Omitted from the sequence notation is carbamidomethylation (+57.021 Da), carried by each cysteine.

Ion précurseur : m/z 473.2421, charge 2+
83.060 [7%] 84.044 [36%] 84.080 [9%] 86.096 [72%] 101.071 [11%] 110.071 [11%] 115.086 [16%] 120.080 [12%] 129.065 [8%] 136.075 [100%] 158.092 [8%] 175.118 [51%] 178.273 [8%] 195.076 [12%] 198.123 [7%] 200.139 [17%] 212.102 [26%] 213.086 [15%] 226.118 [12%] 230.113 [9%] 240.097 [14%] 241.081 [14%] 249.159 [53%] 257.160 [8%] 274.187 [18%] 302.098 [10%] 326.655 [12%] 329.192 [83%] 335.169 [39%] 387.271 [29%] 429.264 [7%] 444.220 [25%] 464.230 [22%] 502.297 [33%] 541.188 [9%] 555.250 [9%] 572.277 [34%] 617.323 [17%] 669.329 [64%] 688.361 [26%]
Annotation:
- 175.12: y1 +R
- 329.19: y3 +GP
- 444.22: y4 +D
- 572.28: y5 +Q
- 669.33: y6 +P
- 335.17: y6++
- 158.09: y1-NH3
- 555.25: y5-NH3
- 326.66: y6-NH3++
- 249.16: a2
- 198.12: internal PQ-CO
- 226.12: internal PQ
- 84.04: imm. Q-NH3
- 86.10: imm. L/I
- 101.07: imm. Q
- 136.08: imm. Y
Call: LYPQDGPR [almost certain, 99%]
Precursor error: -2.0 ppm
Intensity explained: 63%
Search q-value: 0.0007
Protein's organism: Homo sapiens
Termini: one end was not made by the enzyme
Order not shown by the fragments: L1-Y2, G6-P7

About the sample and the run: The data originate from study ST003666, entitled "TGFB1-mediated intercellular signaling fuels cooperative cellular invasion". organism=Homo sapiens. The sample: material: conditioned medium; strain: follower subpopulation. The proteins underwent trypsin digestion. Run on Thermo Orbitrap Fusion Lumos Tribrid, fragmented with HCD.